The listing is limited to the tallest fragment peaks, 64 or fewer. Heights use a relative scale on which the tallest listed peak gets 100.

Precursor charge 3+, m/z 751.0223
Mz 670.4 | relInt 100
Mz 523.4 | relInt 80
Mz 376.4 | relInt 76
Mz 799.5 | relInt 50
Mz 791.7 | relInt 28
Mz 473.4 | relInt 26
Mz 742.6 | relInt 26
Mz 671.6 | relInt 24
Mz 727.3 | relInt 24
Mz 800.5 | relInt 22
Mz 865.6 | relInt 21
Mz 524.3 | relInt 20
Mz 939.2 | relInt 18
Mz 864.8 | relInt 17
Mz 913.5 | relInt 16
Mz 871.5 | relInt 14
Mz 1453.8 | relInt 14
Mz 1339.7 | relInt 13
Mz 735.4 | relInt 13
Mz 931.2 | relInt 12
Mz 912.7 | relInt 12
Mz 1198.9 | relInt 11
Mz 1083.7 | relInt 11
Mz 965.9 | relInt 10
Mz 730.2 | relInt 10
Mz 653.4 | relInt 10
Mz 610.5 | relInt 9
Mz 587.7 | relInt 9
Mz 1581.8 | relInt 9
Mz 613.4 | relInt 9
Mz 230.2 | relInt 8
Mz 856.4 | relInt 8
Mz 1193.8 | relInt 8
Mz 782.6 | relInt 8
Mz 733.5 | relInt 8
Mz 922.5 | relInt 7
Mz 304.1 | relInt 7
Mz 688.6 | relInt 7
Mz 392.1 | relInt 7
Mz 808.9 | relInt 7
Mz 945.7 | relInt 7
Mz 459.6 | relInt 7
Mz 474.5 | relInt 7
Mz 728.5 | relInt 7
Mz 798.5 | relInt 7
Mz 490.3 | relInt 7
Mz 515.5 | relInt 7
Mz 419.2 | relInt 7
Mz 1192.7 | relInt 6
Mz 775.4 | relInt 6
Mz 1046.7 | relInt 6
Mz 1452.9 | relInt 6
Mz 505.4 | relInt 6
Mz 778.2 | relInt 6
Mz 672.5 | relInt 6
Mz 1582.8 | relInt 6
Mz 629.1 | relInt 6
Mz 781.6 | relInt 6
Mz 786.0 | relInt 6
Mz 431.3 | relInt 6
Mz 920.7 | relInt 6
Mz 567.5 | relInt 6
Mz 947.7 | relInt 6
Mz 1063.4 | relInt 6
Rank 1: NNDGRIDYDEFLEFM(+15.99)K(+229.16) (confidence 0.99)
Molecular formula: C96[13C]4H148N23[15N]O33S
Calculated mass: 2250.0466 Da
Precursor error: -0.7 ppm
Matched intensity: 53%
Bond coverage: 6 of 15
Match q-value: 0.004
Source protein: Troponin C, slow skeletal and cardiac muscles (Tnnc1, P19123)
Taxon: Mus musculus
Neutral mass: 2250.045 Da
Marked peaks:
376.4: y1
505.4: y2-H2O
523.4: y2
524.3: y2 isotope
653.4: b6-NH3 or y3-NH3
670.4: y3 or b6
727.3: b12²⁺
781.6: y4-H2O
791.7: y10²⁺ or b13²⁺
799.5: y4
800.5: y4 isotope
864.8: b14²⁺
912.7: y5
945.7: y13-H2O²⁺
1063.4: b9
1192.7: b10
1339.7: b11
1452.9: b12
1581.8: b13 or y10

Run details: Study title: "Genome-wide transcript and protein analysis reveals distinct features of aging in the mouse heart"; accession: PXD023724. The sample derives from Mus musculus. Cross-sectional aging study of hearts from genetically diverse Diversity Outbred mice at 6, 12 and 18 months of age, combining transcriptome and TMT proteome data to find age-related changes and genetic loci modulating them. Ten mice of mixed age and sex were labelled per TMT 10-plex batch, and each batch was fractionated. Sample details: strain: Diversity Outbred; material: heart; mixed in run: 10 mice of ages 6, 12 and 18 months, both sexes. Proteins were proteolysed with trypsin. Fragmentation by CID; spectra measured on Orbitrap Fusion. Fragment m/z values are accurate only to about 0.5.